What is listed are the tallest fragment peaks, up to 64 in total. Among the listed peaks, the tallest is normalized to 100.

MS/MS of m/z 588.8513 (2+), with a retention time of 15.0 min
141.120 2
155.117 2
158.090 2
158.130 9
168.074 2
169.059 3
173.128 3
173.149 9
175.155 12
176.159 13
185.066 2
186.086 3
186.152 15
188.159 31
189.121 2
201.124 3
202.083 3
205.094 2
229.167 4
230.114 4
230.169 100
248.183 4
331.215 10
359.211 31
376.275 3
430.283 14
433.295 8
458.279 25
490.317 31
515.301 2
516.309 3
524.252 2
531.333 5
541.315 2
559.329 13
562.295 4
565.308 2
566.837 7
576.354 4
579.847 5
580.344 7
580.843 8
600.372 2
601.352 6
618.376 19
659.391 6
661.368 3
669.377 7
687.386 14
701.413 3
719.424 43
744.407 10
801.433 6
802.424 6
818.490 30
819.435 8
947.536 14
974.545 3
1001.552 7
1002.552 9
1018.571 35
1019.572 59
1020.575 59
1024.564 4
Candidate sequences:
#1 [TMT6plex]-EVTQGGK[TMT6plex] (0.99)
Monoisotopic mass: 1175.6916 Da; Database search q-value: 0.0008; Observed mass: 1175.688 Da; Order not shown by the fragments: none
Peak assignments: 230.169 cleaved tag, 331.215 a1, 359.211 b1, 376.275 y1, 430.283 a2, 433.295 y2, 458.279 b2, 490.317 y3, 531.333 a3, 541.315 b3-18, 559.329 b3, 579.847 parent-18^2, 580.344 parent-17^2, 580.843 parent-17^2 iso1, 601.352 y4-17, 618.376 y4, 659.391 a4, 669.377 b4-18, 687.386 b4, 701.413 y5-18, 719.424 y5, 744.407 b5, 801.433 b6, 818.490 y6

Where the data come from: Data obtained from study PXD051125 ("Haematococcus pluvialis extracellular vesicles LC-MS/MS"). Experimental condition: organism: Haematococcus pluvialis; material: extracellular vesicles from culture medium; treatment: high light (350 µmol/m2/s) and sodium acetate (45 mM) stress; extract: exosome protein extraction kit, tryptic peptides; method: TMT labelling, HPLC fractionation, LC-MS/MS. The enzyme used for digestion was trypsin.